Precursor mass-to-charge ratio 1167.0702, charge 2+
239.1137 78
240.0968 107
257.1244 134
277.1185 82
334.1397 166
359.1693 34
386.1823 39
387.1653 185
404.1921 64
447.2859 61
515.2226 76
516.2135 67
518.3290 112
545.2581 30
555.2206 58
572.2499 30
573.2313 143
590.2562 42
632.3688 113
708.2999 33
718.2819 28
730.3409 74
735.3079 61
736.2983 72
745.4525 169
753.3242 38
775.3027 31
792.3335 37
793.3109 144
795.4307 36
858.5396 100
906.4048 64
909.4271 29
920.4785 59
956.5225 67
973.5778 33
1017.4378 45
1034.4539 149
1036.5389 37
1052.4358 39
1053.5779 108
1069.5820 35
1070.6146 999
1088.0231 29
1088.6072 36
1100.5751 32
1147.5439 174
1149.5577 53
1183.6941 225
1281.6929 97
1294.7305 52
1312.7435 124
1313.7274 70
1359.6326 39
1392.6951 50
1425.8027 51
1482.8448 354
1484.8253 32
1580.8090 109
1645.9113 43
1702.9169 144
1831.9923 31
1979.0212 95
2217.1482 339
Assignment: QQFEGYGLEIPDILNAS(+79.97)NLK(+4.03) - 99%
Mods: phosphorylation on S17 and a SILAC label on K20
Molecular formula: C101H154[2H]4N25O36P
Precursor mass error: -1.4 ppm
Bonds covered: 8 of 19
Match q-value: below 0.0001
Protein match: Translation machinery-associated protein 16 (TMA16, Q96EY4)
Protein positions: 122-141
Protein's organism: Homo sapiens
Precursor neutral mass: 2332.126 Da
Order not fixed by the main ion series: E4-G5, G7-E9, I10-D12, N15-A16, S17-K20
Fragment annotation:
545.2581	y4
730.3409	y6
956.5225	y8
1281.6929	y11
1580.8090	y14
257.1244	b2
404.1921	b3
590.2562	b5
753.3242	b6
447.2859	y4-H3PO4
518.3290	y5-H3PO4
632.3688	y6-H3PO4
745.4525	y7-H3PO4
858.5396	y8-H3PO4
973.5778	y9-H3PO4
1070.6146	y10-H3PO4
1183.6941	y11-H3PO4
1312.7435	y12-H3PO4
1392.6951	y12-H2O
1425.8027	y13-H3PO4
1482.8448	y14-H3PO4
1645.9113	y15-H3PO4
1702.9169	y16-H3PO4
1831.9923	y17-H3PO4
1979.0212	y18-H3PO4
239.1137	b2-H2O
240.0968	b2-NH3
386.1823	b3-H2O
387.1653	b3-NH3
515.2226	b4-H2O
516.2135	b4-NH3
572.2499	b5-H2O
573.2313	b5-NH3
735.3079	b6-H2O
736.2983	b6-NH3
792.3335	b7-H2O
793.3109	b7-NH3
906.4048	b8-NH3
1034.4539	b9-H2O
1147.5439	b10-H2O
1359.6326	b12-H2O
277.1185	internal FE
334.1397	internal FEG

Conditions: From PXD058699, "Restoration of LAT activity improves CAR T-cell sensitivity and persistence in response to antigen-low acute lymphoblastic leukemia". Species of origin: Homo sapiens. The proteins were cleaved with trypsin. Data acquired on Q Exactive HF-X. Charge deconvolution was applied to those fragments whose charge was readable.